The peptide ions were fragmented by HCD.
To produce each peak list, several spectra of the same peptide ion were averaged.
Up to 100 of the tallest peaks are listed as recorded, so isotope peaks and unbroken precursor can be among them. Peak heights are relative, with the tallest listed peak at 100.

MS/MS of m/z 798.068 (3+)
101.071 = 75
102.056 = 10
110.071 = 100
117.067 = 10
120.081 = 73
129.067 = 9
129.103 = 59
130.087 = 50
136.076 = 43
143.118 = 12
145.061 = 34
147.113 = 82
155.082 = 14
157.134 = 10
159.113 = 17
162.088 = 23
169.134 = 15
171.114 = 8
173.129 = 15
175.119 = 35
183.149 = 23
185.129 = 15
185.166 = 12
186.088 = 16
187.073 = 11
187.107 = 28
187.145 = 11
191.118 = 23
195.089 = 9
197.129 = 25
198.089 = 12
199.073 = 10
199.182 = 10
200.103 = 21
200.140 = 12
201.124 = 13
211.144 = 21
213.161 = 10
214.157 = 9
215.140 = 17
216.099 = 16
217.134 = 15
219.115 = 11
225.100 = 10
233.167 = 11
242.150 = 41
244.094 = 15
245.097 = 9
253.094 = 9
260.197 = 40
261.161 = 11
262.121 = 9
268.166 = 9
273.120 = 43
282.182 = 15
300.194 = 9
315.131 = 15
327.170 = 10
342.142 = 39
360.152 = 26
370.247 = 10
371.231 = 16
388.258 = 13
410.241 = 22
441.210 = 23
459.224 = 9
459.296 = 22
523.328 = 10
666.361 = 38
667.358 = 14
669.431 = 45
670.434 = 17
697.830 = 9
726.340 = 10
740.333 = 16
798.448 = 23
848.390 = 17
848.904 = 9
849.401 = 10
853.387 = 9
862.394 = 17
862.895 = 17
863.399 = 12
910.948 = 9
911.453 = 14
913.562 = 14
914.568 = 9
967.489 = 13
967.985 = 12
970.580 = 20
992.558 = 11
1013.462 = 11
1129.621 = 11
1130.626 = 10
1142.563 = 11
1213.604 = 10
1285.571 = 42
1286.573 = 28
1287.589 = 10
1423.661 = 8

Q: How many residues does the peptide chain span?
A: It has 22 residues.

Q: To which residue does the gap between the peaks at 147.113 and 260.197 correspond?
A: Observed difference: 113.084. Matching residue: leucine or isoleucine (L/I). Residue mass: 113.084.

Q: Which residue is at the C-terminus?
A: That is lysine (K).

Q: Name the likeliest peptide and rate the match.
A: SGQSVIFNESVDHGPFPLAQLK and a sodium ion in place of a proton (+21.982 Da), position not fixed by the fragments [99%]

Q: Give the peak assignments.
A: 101.071: imm Q | 110.071: imm H | 117.067: a2 | 120.081: imm F | 129.103: y1-H2O | 130.087: y1-NH3 | 145.061: b2 | 147.113: y1 | 155.082: internal GP | 157.134: internal LA-CO | 159.113: internal SV-CO | 183.149: internal PL-CO | 185.129: internal LA | 185.166: internal VI-CO | 186.088: internal GQ | 187.107: internal SV | 195.089: internal HG | 198.089: internal QS-H2O | 200.103: internal AQ | 211.144: internal PL | 213.161: internal VI | 214.157: internal QL-CO | 216.099: internal QS | 225.100: internal DH-CO | 233.167: internal IF-CO | 242.150: internal QL | 253.094: internal DH | 260.197: y2 | 261.161: internal IF | 262.121: internal FN | 273.120: b3 | 282.182: internal PLA | 300.194: internal SVI | 342.142: b4-H2O | 360.152: b4 | 370.247: y3-H2O | 371.231: y3-NH3 | 388.258: y3 | 410.241: internal PLAQ | 441.210: b5-H2O | 459.224: b5 | 459.296: y4 | 523.328: internal PLAQL | 669.431: y6 | 670.434: y6+i | 740.333: b14²⁺ | 853.387: b16-H2O²⁺ | 862.394: b16²⁺ | 862.895: b16²⁺+i | 863.399: b16²⁺+2i | 913.562: y8 | 914.568: y8+i | 967.489: b18²⁺ | 967.985: b18²⁺+i | 970.580: y9 | 1285.571: b12 | 1286.573: b12+i | 1287.589: b12+2i

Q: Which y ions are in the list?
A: y1, y2, y3, y4, y6, y8 and y9.

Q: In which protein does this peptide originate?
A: Protein YdgA (ydgA, P77804), residues 86 to 107.

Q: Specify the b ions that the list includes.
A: b2, b3, b4, b5, b12, b14, b16 and b18.

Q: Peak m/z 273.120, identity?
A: m/z 273.120 is labelled b3, which refers to the first 3 residues (SGQ), charge 1+.